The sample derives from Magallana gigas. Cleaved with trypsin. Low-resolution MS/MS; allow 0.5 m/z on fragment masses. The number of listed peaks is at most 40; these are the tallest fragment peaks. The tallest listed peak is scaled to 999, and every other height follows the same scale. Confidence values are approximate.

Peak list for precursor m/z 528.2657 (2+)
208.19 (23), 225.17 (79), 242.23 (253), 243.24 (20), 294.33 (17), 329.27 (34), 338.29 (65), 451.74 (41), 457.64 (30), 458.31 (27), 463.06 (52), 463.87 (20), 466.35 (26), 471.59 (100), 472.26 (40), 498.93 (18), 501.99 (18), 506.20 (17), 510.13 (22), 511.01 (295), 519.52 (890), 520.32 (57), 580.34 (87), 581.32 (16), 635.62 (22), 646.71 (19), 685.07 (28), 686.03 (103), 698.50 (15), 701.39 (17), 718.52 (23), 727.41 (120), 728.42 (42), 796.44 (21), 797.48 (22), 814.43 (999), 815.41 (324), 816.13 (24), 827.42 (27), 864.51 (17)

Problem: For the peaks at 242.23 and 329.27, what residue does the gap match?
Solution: The distance between the peaks is 87.04, which fits the residue mass of serine (S), 87.03.

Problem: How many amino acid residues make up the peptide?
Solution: Its length is 8 residues.

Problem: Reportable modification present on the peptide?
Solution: No, none to report.

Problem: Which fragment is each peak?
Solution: [(814.43, "y6"), (519.52, "precursor-18^2"), (815.41, "y6 isotope"), (242.23, "b2"), (727.41, "y5"), (471.59, "y7^2"), (580.34, "y4"), (225.17, "b2-17"), (338.29, "y2"), (728.42, "y5 isotope"), (329.27, "b3"), (458.31, "b4-18"), (466.35, "y3"), (718.52, "b6"), (797.48, "y6-17"), (796.44, "y6-18"), (701.39, "b6-17"), (864.51, "b7-17"), (581.32, "y4 isotope")]

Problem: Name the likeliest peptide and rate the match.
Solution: LQSFNQYR
How sure: very high